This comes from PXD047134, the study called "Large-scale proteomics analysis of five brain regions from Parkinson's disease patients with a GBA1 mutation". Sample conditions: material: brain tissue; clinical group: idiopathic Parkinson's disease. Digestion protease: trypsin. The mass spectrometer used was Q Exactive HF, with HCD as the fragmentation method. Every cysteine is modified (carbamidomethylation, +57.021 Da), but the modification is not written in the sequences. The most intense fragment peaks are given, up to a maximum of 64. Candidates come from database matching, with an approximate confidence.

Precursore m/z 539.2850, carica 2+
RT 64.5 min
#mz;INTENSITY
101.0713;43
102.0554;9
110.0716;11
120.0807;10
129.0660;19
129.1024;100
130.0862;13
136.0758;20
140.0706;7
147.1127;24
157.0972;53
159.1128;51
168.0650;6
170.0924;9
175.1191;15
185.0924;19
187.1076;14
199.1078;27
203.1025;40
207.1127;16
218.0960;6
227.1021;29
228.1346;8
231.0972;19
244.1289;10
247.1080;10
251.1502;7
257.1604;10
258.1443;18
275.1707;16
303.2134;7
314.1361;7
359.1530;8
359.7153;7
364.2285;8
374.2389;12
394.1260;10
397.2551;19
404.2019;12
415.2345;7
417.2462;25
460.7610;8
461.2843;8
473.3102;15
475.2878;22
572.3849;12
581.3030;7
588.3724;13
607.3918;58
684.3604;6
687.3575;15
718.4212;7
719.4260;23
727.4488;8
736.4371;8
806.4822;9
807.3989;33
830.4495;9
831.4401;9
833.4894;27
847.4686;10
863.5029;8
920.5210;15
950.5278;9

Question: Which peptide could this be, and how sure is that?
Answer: TEQMISIQK
Certainty: confident, 99%

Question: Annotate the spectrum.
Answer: Q immonium (101.0713); E immonium (102.0554); y1-H2O (129.1024); y1-NH3 (130.0862); y1 (147.1127); a2 (203.1025); b2 (231.0972); y2-H2O (257.1604); y2-NH3 (258.1443); y2 (275.1707); b3 (359.1530); y7-H2O^2 (415.2345); y4 (475.2878); y5 (588.3724); y7-NH3 (830.4495); y7 (847.4686)

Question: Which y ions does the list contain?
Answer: y1, y2, y4, y5 and y7.

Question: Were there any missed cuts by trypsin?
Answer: None were missed.

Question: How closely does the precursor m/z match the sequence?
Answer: The computed m/z is 539.2841; the error is therefore +1.7 ppm.

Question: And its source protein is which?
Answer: Ephexin-1 (NGEF, Q8N5V2), residues 464 to 472.